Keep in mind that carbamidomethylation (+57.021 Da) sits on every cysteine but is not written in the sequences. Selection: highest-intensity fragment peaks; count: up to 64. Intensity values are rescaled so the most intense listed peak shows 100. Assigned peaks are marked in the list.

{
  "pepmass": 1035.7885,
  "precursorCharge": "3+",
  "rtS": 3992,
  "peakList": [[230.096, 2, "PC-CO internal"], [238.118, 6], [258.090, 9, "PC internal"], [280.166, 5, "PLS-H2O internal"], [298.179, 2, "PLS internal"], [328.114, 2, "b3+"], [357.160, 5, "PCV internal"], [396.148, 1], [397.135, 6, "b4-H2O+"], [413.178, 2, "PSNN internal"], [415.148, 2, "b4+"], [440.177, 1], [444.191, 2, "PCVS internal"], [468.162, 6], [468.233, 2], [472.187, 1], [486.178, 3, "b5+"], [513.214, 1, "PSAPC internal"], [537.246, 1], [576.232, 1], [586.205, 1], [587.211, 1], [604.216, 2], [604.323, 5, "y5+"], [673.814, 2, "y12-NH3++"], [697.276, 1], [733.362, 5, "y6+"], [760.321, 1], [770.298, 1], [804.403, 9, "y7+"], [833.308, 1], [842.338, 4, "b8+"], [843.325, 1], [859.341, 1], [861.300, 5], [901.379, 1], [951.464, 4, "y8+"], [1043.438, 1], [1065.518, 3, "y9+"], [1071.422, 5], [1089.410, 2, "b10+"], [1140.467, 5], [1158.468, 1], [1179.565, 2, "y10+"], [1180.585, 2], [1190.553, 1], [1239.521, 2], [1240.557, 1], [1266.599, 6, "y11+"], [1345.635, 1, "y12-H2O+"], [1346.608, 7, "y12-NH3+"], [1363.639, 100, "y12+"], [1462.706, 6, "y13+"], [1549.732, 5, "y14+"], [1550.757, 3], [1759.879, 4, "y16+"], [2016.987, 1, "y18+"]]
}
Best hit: DDPSAPCVSCPCPLSVPSNNFAEGCVLR
Probability: 0.99
Elemental formula: C128H201N37O45S4 | Precursor error: -0.8 ppm | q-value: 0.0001 | From protein: Laminin subunit alpha-5 (LAMA5, O15230) | Position in protein: 1904-1931 | Species: Homo sapiens | Order not shown by the fragments: D1-P3, P6-V8, S9-C10, P11-C12, P13-L14, G24-R28

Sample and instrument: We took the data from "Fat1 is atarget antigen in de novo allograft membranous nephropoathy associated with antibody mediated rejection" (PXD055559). Sampled organism(s): Homo sapiens. Experimental condition: material: kidney allograft glomeruli (laser-microdissected, FFPE). Digestion: trypsin. Instrument = Q Exactive.